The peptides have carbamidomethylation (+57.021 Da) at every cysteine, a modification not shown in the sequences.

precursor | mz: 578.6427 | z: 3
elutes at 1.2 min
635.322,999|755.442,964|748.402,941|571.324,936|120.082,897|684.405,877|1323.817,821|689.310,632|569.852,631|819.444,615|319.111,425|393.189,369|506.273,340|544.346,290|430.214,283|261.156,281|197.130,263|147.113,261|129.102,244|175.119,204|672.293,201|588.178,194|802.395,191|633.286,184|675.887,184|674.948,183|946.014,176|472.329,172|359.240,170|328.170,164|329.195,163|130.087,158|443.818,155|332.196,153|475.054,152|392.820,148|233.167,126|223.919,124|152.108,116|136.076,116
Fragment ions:
  175.119 y1 +R
  393.189 y3 +AM[+15.9949]
  506.273 y4 +I
  635.322 y5 +E
  748.402 y6 +L
  819.444 y7 +A
  430.214 b4
  689.310 b6 +MQ
  802.395 b7 +L
  329.195 y3-CH4SO
  571.324 y5-CH4SO
  684.405 y6-CH4SO
  755.442 y7-CH4SO
  672.293 b6-NH3
Candidate: MNLAMQLLALEIAM[+15.9949]R (very strong)
PTMs: oxidation on M14
Elemental formula: C74H132N20O21S3
Calculated mass: 1732.9038 Da
Explained intensity: 53%
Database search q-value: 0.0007
Organism: Helicobacter pylori
Precursor neutral mass: 1732.906 Da
Residues the ladder does not order: M1-A4, M5-Q6, A13-M14

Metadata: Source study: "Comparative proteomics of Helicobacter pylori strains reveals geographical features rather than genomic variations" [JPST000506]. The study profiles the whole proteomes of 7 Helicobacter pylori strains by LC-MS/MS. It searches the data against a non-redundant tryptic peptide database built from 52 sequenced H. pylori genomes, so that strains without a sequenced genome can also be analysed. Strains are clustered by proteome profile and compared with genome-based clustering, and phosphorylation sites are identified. Sample conditions: organism: Helicobacter pylori. Proteins were digested with trypsin.